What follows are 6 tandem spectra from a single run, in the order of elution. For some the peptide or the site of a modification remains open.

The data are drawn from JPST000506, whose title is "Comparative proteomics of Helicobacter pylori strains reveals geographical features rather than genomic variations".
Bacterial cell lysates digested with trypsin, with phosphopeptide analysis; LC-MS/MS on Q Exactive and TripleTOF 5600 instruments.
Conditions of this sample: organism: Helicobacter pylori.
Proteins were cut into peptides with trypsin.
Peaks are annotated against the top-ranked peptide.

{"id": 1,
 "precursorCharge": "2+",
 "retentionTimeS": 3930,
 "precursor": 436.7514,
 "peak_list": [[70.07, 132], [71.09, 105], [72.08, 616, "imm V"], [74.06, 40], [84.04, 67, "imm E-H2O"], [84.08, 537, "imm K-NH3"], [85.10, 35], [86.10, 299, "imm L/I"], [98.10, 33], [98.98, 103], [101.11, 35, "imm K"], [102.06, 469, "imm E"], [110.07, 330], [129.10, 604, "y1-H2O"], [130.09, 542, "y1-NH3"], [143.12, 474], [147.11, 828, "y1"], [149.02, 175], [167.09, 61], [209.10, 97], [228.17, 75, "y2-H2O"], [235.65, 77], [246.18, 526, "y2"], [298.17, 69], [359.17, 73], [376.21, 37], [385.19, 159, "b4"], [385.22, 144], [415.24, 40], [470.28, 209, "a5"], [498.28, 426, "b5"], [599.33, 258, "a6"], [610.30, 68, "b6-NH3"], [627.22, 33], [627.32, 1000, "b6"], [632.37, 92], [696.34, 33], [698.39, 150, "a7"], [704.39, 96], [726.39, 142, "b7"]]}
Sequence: RGGNIEVK
Probability: 0.75
Measured neutral mass: 871.488 Da

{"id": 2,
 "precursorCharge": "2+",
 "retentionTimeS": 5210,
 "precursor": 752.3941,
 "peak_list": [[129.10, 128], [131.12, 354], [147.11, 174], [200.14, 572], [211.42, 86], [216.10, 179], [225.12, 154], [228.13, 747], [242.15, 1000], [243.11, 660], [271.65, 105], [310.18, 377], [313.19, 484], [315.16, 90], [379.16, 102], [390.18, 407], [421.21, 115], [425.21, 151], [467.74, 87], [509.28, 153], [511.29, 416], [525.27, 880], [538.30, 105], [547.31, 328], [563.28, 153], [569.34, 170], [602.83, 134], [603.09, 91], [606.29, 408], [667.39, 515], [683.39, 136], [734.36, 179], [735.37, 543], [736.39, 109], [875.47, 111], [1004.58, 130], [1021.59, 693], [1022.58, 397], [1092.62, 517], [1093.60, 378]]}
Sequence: no reliable match
Measured neutral mass: 1502.774 Da

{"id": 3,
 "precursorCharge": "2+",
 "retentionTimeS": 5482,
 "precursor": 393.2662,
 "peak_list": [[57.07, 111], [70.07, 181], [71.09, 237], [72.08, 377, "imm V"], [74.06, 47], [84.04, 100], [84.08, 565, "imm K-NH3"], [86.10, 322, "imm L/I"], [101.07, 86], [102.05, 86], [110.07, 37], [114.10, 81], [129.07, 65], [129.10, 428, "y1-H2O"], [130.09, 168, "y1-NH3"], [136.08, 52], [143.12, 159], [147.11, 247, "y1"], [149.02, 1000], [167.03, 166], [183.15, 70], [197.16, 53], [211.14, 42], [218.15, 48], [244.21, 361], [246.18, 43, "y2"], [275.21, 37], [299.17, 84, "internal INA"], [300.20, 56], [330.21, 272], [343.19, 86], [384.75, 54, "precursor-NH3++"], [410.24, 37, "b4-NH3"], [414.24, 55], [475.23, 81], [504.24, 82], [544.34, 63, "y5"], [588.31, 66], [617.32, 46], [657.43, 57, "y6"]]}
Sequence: KINALVK
Probability: 0.75
Measured neutral mass: 784.518 Da

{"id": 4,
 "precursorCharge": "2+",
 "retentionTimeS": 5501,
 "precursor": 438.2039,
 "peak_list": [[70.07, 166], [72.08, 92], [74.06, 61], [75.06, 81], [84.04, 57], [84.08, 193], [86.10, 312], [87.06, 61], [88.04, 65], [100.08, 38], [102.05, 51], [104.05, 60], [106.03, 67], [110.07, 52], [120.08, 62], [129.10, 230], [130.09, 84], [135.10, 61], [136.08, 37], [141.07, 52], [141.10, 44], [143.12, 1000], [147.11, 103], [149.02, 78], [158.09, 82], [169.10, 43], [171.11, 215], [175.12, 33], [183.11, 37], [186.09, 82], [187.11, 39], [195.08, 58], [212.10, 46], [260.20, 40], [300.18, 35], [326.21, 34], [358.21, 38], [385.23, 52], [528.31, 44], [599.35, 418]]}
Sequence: unassigned
Measured neutral mass: 874.393 Da

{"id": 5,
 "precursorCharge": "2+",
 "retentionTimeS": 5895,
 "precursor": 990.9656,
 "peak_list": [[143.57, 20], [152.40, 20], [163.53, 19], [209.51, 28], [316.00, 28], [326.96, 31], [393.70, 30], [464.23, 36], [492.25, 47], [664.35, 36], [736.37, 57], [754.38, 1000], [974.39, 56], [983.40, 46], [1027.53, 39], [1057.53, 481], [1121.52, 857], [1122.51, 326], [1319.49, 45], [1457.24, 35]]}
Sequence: no confident match
Measured neutral mass: 1979.917 Da

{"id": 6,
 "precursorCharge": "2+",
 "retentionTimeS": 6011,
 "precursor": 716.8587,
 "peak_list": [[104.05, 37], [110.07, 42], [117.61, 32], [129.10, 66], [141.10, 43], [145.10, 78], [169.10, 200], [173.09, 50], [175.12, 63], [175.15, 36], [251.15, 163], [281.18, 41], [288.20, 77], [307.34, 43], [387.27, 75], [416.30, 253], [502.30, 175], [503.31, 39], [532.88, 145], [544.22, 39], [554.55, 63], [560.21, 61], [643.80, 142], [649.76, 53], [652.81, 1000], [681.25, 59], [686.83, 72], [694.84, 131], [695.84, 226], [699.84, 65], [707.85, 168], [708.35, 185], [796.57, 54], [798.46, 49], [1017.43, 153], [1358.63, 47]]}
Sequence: unidentified
Measured neutral mass: 1431.703 Da